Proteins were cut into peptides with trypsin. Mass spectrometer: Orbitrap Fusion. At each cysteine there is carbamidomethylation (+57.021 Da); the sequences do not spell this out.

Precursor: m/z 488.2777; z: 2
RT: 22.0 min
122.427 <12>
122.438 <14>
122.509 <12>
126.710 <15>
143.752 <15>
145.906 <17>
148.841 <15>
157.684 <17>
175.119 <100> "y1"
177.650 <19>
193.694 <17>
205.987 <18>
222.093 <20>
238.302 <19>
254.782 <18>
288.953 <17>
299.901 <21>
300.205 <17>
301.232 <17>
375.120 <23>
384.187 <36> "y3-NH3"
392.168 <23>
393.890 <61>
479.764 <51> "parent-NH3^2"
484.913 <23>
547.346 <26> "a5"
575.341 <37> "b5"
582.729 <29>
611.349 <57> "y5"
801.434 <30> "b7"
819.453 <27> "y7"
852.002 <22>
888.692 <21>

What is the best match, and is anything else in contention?
1) RAHPLPER	95%